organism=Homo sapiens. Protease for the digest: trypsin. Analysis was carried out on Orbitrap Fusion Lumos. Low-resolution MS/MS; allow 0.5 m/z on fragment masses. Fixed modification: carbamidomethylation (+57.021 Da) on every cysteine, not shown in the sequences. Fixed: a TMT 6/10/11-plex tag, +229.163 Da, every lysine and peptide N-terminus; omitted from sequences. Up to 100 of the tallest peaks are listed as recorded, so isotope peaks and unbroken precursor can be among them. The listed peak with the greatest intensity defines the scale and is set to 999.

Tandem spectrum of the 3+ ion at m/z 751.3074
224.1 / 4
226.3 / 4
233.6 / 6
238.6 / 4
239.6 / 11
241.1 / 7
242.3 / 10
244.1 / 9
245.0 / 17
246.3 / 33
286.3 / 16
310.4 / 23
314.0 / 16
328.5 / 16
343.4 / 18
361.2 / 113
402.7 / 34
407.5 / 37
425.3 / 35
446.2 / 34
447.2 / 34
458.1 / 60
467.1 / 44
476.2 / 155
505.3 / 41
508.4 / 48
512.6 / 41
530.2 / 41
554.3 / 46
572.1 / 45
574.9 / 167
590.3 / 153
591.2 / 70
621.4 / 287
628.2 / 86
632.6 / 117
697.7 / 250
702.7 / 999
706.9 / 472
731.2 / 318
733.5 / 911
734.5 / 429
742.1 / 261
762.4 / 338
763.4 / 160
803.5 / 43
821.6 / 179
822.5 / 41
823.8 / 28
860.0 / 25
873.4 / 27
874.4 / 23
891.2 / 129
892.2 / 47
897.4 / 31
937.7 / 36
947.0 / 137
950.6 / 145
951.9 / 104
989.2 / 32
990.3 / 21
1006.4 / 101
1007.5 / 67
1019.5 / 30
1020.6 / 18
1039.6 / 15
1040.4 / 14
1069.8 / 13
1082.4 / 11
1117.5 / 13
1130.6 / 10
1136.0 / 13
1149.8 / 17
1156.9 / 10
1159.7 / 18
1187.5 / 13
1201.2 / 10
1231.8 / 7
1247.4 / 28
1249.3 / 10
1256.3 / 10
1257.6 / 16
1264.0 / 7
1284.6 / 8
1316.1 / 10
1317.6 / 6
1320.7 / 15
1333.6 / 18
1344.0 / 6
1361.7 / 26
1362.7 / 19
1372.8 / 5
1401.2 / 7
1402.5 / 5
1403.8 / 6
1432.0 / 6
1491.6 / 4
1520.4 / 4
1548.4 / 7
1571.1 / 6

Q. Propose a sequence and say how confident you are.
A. DYLLSES[+79.9663]EDEGDNDGER (0.90); alternatively DYLLS[+79.9663]ESEDEGDNDGER (0.10)

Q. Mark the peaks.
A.
361.2	y3
476.2	y4
590.3	y5
762.4	y7
891.2	y8
446.2	y8^2
1006.4	y9
508.4	b2
621.4	b3
821.6	b5
950.6	b6
1361.7	b9
458.1	y4-H2O
572.1	y5-H2O
803.5	b5-H2O
1019.5	b7-H3PO4
574.9	b8-H3PO4^2
632.6	b9-H3PO4^2
897.4	b14-H3PO4^2
591.2	y5 M+1
763.4	y7 M+1
822.5	b5 M+1
892.2	y8 M+1
1007.5	y9 M+1
1020.6	b7-H3PO4 M+1
1362.7	b9 M+1

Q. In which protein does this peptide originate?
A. U3 small nucleolar RNA-associated protein 14 homolog A (UTP14A, Q9BVJ6), residues 25 to 41.